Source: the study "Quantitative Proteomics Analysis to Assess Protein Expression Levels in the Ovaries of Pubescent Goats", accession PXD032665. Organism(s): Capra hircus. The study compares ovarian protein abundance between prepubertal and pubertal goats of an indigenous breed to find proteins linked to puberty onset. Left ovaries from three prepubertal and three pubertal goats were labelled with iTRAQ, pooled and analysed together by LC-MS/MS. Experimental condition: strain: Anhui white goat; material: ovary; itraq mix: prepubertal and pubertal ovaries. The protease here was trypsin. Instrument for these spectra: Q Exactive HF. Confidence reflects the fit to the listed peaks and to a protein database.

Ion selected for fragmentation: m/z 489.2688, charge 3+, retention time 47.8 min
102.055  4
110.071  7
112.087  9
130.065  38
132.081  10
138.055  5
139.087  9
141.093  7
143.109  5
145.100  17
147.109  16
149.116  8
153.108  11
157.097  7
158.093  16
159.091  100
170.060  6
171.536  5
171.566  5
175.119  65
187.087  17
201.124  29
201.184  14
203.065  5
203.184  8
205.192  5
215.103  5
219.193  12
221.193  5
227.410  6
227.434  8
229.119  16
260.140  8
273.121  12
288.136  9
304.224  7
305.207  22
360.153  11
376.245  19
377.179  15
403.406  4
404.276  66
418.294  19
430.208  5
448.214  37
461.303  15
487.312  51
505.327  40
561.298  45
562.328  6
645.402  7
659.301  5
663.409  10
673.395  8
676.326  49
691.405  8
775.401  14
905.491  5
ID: (itraq8)-VTWVDLASDR (confidence 0.99)
Modified residues: an iTRAQ 8-plex tag on the N-terminus | Calculated mass: 1464.7879 Da | Mass error: -2.3 ppm | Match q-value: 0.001 | Protein: thioredoxin-disulfide reductase (NADPH) (TXNRD2, A0A8C2S5F3) | Precursor neutral mass: 1464.785 Da | Order taken from the database: S8-D9
What each peak is: y1 +R at 175.119; y3 +SD at 377.179; y4 +A at 448.214; y5 +L at 561.298; y6 +D at 676.326; y7 +V at 775.401; b1 +(itraq8)-V at 404.276; b2 +T at 505.327; b3 +W at 691.405; b5 +VD at 905.491; y1-NH3 at 158.093; y2-NH3 at 273.121; y3-NH3 at 360.153; y4-H2O at 430.208; y6-NH3 at 659.301; b2-H2O at 487.312; b3-H2O at 673.395; a3 at 663.409; int. DL-CO at 201.124; int. SD at 203.065; int. VD at 215.103; int. DL at 229.119; Imm-R-NH3 at 112.087; Imm-W at 159.091